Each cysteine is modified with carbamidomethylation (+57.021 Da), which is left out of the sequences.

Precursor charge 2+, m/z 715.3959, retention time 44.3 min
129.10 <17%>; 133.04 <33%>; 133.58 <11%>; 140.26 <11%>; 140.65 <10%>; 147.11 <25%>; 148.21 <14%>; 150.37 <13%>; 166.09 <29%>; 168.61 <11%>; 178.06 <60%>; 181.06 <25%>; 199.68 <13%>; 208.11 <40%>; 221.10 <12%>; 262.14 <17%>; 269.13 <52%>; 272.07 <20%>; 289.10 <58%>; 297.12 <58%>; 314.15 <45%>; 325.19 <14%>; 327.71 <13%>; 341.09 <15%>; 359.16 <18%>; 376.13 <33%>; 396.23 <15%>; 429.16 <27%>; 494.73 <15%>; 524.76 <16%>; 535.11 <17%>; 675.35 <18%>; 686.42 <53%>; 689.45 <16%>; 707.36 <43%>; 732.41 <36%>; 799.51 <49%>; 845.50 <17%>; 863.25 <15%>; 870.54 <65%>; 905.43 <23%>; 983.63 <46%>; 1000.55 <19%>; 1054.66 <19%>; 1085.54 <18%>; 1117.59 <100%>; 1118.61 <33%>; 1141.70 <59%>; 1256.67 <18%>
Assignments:
147.11	y(1) +K
686.42	y(6)
799.51	y(7) +I
870.54	y(8) +A
983.63	y(9) +L
1054.66	y(10) +A
1141.70	y(11) +S
289.10	b(2) +CQ
376.13	b(3) +S
129.10	y(1)-H2O
272.07	b(2)-NH3
429.16	b(4)-H2O
133.04	a(1)
Proposed peptides:
1. CQSALAILQNALK	0.99
Chemical formula: C61H108N18O19S
Calculated mass: 1428.7759 Da
Error: +1.0 ppm
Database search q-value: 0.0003
Protein: Zinc finger C3H1 domain-containing protein (ZFC3H1, O60293)
Protein positions: 1494-1506
Species: Homo sapiens
Precursor neutral mass: 1428.777 Da
Residues whose order the peaks leave open: C1-Q2, L8-L12

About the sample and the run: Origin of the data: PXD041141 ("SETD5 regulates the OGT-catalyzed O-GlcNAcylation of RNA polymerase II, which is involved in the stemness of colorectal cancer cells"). The sample was taken from Homo sapiens. Conditions of this sample: strain: HEK293T; material: cells, anti-FLAG immunoprecipitate (SETD5 gel band); genotype: Flag-SETD5 and OGT overexpression; treatment: Thiamet-G (OGA inhibitor); extract: anti-FLAG immunoprecipitation, in-gel tryptic digest. Digestion: trypsin. These are HCD spectra acquired on Orbitrap Fusion Lumos.